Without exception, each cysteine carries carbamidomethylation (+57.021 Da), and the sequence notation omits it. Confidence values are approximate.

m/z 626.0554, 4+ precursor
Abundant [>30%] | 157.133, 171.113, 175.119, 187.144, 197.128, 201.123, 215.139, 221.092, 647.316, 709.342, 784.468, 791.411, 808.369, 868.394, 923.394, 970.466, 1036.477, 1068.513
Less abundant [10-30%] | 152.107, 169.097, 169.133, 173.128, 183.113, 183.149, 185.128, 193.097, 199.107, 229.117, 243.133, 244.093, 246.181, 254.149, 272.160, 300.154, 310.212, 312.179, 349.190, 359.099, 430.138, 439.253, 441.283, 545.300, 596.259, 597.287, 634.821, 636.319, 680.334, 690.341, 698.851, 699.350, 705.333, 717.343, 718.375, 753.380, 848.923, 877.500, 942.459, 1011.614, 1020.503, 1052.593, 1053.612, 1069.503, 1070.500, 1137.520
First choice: YGIEVGGEDGKQEFDQIASFRR (90%)
Modified residues: none
Elemental formula: C109H165N31O37
Calculated mass: 2500.1983 Da
Precursor error: -2.3 ppm
Intensity explained: 26%
Bond coverage: 9 of 21
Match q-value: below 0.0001
From protein: Sulfotransferase family protein (SPO3318, Q5LN94)
Residues: 115-136
Organism: Ruegeria pomeroyi
Ion assignments: {"175.12": "y1+", "193.10": "a2+", "221.09": "b2+", "244.09": "internal GGE", "254.15": "internal IAS-H2O", "272.16": "internal IAS", "300.15": "internal GIE", "439.25": "y7++", "634.82": "y10++", "647.32": "y17+++", "680.33": "y18+++", "690.34": "y11-NH3++", "698.85": "y11++", "699.35": "y11++ iso1", "791.41": "y13++", "848.92": "y14++", "877.50": "y7+", "970.47": "y17++"}

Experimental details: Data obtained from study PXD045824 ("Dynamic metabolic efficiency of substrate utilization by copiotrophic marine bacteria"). Organisms in this study: Alteromonas macleodii and Ruegeria pomeroyi DSS-3. Sample details: strain: DSS-3; material: cells; medium: glucose + acetate. For digestion, trypsin was used. Measurements were performed with Orbitrap Fusion as the instrument.